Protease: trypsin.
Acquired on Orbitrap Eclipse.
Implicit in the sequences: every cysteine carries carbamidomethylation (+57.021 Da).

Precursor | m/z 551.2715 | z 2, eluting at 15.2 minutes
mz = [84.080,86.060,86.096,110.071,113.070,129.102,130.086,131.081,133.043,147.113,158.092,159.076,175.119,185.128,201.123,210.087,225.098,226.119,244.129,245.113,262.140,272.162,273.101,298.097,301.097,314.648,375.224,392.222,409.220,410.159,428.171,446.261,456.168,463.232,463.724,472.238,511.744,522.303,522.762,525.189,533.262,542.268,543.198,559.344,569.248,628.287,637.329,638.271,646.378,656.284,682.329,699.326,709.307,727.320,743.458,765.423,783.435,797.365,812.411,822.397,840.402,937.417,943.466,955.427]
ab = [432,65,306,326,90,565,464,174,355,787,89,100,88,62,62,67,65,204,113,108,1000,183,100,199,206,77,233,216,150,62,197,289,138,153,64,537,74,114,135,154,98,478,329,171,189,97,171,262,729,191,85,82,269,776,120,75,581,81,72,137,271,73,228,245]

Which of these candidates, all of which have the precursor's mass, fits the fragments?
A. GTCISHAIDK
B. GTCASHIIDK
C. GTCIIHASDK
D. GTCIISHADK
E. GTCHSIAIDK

Choice E, GTCHSIAIDK.

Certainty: 99%
Peaks accounted for:
imm. K-NH3 84.080
imm. L/I 86.096
imm. H 110.071
y1-H2O 129.102
y1-NH3 130.086
a2 131.081
imm. C(cam) 133.043
y1 147.113
b2 159.076
int IA 185.128
int SI 201.123
int HS 225.098
y2-H2O 244.129
y2-NH3 245.113
y2 262.140
int SIA 272.162
int CH 298.097
b3-H2O 301.097
y3 375.224
y7^2 392.222
int HSIA 409.220
a4 428.171
y4 446.261
b4 456.168
y8-H2O^2 463.232
y8-NH3^2 463.724
y8^2 472.238
y9^2 522.762
b5-H2O 525.189
parent-H2O^2 542.268
b5 543.198
y5 559.344
a6 628.287
b6-H2O 638.271
y6 646.378
b6 656.284
a7 699.326
b7-H2O 709.307
b7 727.320
y7-H2O 765.423
y7 783.435
a8 812.411
b8-H2O 822.397
b8 840.402
b9-H2O 937.417
y8 943.466
b9 955.427